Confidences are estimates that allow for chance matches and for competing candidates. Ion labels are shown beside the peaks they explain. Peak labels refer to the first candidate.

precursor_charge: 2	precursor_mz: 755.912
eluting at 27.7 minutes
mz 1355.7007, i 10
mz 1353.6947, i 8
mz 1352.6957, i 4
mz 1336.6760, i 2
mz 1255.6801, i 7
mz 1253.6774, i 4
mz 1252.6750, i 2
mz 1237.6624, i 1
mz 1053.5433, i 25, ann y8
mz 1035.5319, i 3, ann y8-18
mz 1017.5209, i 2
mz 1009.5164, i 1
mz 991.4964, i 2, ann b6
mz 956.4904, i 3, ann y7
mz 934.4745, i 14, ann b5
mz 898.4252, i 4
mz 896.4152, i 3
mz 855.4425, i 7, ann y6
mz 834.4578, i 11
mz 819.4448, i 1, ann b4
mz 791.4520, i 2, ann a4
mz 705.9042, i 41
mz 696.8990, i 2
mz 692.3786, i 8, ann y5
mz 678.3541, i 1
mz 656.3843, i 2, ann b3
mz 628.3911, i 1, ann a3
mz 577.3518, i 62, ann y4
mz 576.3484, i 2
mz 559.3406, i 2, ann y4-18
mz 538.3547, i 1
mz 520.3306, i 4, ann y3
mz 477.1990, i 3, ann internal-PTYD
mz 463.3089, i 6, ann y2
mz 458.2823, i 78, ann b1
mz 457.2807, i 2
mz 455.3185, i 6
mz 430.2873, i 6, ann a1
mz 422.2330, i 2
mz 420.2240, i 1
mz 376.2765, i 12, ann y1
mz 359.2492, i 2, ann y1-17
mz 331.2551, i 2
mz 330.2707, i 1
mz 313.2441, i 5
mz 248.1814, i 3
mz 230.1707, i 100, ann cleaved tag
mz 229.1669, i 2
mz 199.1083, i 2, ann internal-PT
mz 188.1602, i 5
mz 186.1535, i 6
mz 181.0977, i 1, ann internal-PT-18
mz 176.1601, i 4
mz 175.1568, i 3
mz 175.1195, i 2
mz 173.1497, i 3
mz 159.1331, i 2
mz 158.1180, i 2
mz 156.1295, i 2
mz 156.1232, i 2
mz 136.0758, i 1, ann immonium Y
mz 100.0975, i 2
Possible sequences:
1) (tmt)-K(succ)PTYDGGSK(tmt) (confidence 0.90)
Molecular formula: C61[13C]8H109N13[15N]2O22
Monoisotopic mass: 1509.8081 Da
Bond coverage: 8 of 8
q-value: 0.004
Protein: Titin (Ttn, A2ASS6)
Position in protein: 24250-24258
Residues the ladder does not order: none

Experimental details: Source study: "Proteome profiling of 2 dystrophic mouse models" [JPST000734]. The material is from Mus musculus. The digest was prepared with trypsin. The mass spectrometer used was Q Exactive, with HCD as the fragmentation method.